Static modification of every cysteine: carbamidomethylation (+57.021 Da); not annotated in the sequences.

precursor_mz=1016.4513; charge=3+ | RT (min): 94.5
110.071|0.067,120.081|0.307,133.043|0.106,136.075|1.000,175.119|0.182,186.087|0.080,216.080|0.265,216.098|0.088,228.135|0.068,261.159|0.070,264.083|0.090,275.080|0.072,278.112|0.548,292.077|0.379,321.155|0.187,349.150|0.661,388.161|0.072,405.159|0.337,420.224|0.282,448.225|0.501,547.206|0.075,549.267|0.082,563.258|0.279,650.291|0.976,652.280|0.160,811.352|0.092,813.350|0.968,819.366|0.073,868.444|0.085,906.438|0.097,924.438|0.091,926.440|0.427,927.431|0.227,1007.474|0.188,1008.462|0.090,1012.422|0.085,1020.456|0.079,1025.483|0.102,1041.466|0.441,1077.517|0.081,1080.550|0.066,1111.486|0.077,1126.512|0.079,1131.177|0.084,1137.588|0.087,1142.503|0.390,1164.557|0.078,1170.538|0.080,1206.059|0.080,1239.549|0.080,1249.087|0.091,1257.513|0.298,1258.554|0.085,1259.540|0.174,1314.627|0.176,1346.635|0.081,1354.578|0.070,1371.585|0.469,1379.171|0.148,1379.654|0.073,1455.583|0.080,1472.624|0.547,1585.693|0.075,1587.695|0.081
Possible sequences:
#1 GGYAVTDFLTYNCLTNDTDLYSDCLR [high]
Modified residues: only the fixed ones
Molecular formula: C131H195N33O47S2
Precursor error: -0.1 ppm
Matched intensity: 71%
Cleavages seen: 17 of 25
Residues whose order the peaks leave open: G1-Y3, D7-F8, Y11-C13, N16-D17, D23-L25
Peak labels:
y1	175.119
y4	563.258
y5	650.291
y6	813.350
y7	926.440
y8	1041.466
y9	1142.503
y11	1371.585
y12	1472.624
y13	1585.693
b3	278.112
b4	349.150
b5	448.225
b6	549.267
b8	811.352
b9	924.438
b10	1025.483
y10-H2O	1239.549
y11-NH3	1354.578
y12-NH3	1455.583
b9-H2O	906.438
b10-H2O	1007.474
b11-H2O	1170.538
a4	321.155
a5	420.224
int(TN)	216.098
int(FL)	261.159
int(NC)	275.080
int(NCL)	388.161
imm. F	120.081
imm. C(cam)	133.043
imm. Y	136.075

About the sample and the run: The sample analysed here came from Homo sapiens. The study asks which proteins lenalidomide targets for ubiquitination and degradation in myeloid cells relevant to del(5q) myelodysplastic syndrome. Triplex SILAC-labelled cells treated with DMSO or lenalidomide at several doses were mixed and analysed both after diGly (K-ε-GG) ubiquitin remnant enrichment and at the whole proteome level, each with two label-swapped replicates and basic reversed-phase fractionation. The sample: extract: whole proteome; method: triplex SILAC (light/medium/heavy), basic reversed-phase fractionation, Q Exactive; silac mix: light lenalidomide 1 uM, medium lenalidomide 10 uM, heavy DMSO; fraction: 15. The proteins underwent trypsin digestion. Fragmentation was done with HCD.